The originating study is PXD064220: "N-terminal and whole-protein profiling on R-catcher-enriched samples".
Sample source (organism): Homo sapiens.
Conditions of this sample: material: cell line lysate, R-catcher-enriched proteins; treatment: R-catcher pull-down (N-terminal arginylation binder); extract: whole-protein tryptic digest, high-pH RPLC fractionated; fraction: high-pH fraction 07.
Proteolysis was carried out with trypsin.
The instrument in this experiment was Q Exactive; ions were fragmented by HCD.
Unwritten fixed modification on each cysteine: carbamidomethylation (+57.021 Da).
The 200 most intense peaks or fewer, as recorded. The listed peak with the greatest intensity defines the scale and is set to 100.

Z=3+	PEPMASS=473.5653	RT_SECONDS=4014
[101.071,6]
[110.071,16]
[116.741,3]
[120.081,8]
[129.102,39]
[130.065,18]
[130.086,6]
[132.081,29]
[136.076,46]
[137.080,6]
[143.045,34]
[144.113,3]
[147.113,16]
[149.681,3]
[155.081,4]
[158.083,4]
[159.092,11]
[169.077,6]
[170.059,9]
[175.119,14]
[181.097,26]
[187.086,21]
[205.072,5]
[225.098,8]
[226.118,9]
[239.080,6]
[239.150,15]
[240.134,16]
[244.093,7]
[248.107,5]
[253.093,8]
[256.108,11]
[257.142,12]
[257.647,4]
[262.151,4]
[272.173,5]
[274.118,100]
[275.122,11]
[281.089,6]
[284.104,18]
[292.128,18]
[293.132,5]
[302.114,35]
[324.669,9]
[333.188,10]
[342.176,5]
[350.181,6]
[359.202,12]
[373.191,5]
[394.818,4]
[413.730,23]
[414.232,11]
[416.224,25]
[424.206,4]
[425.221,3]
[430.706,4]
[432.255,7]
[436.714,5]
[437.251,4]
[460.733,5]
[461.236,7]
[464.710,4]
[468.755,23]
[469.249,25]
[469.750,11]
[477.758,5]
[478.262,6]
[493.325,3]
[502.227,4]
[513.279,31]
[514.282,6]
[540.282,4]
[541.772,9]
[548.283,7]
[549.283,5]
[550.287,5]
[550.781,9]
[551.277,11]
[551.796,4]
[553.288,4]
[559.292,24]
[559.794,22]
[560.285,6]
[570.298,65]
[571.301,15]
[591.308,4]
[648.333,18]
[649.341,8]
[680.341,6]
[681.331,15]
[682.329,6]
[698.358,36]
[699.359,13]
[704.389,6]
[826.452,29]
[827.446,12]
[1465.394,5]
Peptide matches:
1. DWYQKQGPGPSR 99%
Mods: none | Formula: C63H91N19O19 | Error: +0.1 ppm | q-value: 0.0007 | Protein match: Keratin, type I cytoskeletal 19 (KRT19, P08727) | Protein positions: 114-125 | Taxon: Homo sapiens | Observed mass: 1417.674 Da
Labelled peaks:
175.119 → y1 +R
262.151 → y2 +S
359.202 → y3 +P
416.224 → y4 +G
513.279 → y5 +P
257.142 → y5++
570.298 → y6 +G
698.358 → y7 +Q
826.452 → y8 +K
413.730 → y8++
477.758 → y9++ +Q
559.292 → y10++ +Y
302.114 → b2 +DW
342.176 → y3-NH3
680.341 → y7-H2O
681.331 → y7-NH3
468.755 → y9-H2O++
469.249 → y9-NH3++
550.287 → y10-H2O++
550.781 → y10-NH3++
284.104 → b2-H2O
274.118 → a2
155.081 → internal-GP
292.128 → internal-YQ
548.283 → internal-YQKQ
101.071 → immonium Q
136.076 → immonium Y
159.092 → immonium W
137.080 → immonium Y isotope
257.647 → y5++ isotope
275.122 → a2 isotope
293.132 → internal-YQ isotope
414.232 → y8++ isotope
469.750 → y9-NH3++ isotope
478.262 → y9++ isotope
514.282 → y5 isotope
551.277 → y10-NH3++ isotope
559.794 → y10++ isotope
571.301 → y6 isotope
682.329 → y7-NH3 isotope
699.359 → y7 isotope